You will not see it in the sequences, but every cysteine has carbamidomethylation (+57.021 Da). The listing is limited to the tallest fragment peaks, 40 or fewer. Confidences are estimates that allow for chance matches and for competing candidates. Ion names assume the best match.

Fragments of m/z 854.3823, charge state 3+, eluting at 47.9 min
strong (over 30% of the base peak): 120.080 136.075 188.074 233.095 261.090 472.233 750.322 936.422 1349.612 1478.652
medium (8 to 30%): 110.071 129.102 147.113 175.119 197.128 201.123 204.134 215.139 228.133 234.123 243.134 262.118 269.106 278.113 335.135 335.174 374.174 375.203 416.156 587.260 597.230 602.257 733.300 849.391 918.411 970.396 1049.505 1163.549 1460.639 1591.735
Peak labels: 147.113 (y1); 204.134 (y2); 335.174 (y3); 472.233 (y4); 587.260 (y5); 750.322 (y6); 849.391 (y7); 936.422 (y8); 1049.505 (y9); 1163.549 (y10); 1349.612 (y12); 1478.652 (y13); 1591.735 (y14); 261.090 (b2); 374.174 (b3); 970.396 (b8); 129.102 (y1-H2O); 733.300 (y6-NH3); 918.411 (y8-H2O); 1460.639 (y13-H2O); 233.095 (a2); 201.123 (LS internal); 215.139 (EL-CO internal); 228.133 (NL internal); 234.123 (NF-CO internal); 243.134 (EL internal); 262.118 (NF internal); 269.106 (HM internal); 278.113 (YN internal); 335.135 (GYN internal); 375.203 (NFI internal); 416.156 (YDH internal); 110.071 (imm(H)); 120.080 (imm(F)); 136.075 (imm(Y))
Putative peptide: MELDGYNFIEGENLSVYDHMGK
Confidence: 99%
Alternatives: nothing close
Chemical formula: C112H165N27O38S2; Theoretical neutral mass: 2560.1250 Da; Precursor error: +0.0 ppm; Species: Prevotella intermedia

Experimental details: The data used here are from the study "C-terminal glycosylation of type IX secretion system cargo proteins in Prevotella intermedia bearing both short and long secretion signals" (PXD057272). The sample derives from Prevotella intermedia ATCC 25611 = DSM 20706. Sample details: strain: ATCC 25611; medium: brain-heart infusion and tryptic soy broth with hemin, vitamin K and cysteine; time: 24 h growth. Protease: trypsin. Measured on Orbitrap Fusion Lumos.